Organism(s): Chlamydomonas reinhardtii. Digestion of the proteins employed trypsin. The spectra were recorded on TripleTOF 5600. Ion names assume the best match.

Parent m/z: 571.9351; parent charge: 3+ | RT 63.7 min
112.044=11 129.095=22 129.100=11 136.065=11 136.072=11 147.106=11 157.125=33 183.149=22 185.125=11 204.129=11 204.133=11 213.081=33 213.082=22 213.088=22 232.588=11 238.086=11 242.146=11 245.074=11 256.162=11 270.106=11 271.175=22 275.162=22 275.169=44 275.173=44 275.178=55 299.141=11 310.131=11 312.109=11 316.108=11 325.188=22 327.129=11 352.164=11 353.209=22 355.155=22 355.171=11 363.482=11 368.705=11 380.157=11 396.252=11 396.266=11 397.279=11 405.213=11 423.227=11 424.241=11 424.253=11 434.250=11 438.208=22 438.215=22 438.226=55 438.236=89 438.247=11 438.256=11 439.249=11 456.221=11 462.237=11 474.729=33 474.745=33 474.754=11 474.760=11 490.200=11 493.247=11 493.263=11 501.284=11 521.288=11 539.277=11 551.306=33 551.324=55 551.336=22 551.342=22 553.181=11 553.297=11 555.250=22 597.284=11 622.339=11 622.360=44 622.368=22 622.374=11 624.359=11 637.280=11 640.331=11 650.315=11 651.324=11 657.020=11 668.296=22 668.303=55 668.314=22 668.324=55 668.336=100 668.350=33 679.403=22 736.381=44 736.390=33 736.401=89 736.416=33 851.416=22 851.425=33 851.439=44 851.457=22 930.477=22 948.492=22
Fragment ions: 204.133 y2, 275.173 y3, 438.236 y4, 551.324 y5, 622.360 y6, 736.401 y8, 368.705 y8(2+), 851.425 y9, 948.492 y10, 474.745 y10(2+), 185.125 b2, 256.162 b3, 930.477 y10-18, 325.188 b4-98, 424.253 b5-98, 668.324 b7-98, 539.277 p-98(3+), 327.129 int PDGG, 405.213 int GALY
Likeliest peptide: ALAS(ph)VDEPDGGALYAGK
Assignment confidence: 99%
Modified residues: phosphorylation on S4
Elemental formula: C71H113N18O29P
Monoisotopic mass: 1712.7658 Da
Precursor mass error: +10.3 ppm
Share of listed intensity explained: 27%
Bond coverage: 10 of 16
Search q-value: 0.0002
Protein's organism: Chlamydomonas reinhardtii